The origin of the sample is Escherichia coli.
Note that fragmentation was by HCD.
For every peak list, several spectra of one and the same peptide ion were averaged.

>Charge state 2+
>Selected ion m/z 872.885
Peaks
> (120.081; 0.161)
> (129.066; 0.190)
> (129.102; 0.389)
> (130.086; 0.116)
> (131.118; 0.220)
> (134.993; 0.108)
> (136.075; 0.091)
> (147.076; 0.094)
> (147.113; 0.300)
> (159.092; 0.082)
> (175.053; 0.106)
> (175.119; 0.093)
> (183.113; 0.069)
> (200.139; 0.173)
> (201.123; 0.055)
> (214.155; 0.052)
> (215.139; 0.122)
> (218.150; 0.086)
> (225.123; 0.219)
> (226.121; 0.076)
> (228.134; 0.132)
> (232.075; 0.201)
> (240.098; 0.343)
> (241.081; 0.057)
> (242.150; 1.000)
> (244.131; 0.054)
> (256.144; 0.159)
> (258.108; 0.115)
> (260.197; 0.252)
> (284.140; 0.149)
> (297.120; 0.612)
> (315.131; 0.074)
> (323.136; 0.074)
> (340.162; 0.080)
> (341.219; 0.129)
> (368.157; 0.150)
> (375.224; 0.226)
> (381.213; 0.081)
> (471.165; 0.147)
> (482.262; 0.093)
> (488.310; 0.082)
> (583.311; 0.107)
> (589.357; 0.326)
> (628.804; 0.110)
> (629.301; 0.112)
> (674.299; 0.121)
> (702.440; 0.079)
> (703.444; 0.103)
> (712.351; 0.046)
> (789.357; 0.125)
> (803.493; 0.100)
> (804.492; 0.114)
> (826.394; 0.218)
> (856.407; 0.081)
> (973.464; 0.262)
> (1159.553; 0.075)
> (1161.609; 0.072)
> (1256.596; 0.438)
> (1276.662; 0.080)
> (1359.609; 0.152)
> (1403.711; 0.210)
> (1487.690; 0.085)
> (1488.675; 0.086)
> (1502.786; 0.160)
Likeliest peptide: EQGACPWFNETTYAK, very strong
Modifications: none
Elemental formula: C78H109N19O25S
Calculated monoisotopic mass: 1743.7563 Da
Intensity explained: 48%
Bond coverage: 13 of 14
Source protein: Ribonucleoside-diphosphate reductase 1 subunit alpha (nrdA, P00452)
Location: 561-575
Fragment matches: 297.120 b3-18; 1256.596 y10; 129.102 y1-18; 240.098 b2-18; 147.113 y1; 973.464 y8; 826.394 y7; 232.075 internal GAC; 200.139 y2-18; 120.081 immonium F; 1359.609 y11; 368.157 b4-18; 471.165 b5-18; 674.299 internal PWFNE; 130.086 y1-17; 258.108 b2; 629.301 y10^2+ iso1; 628.804 y10^2+; 583.311 y5; 482.262 y4; 136.075 immonium Y; 218.150 y2; 159.092 immonium W; 381.213 y3; 1159.553 y9; 315.131 b3; 241.081 b2-17; 201.123 y2-17; 712.351 y6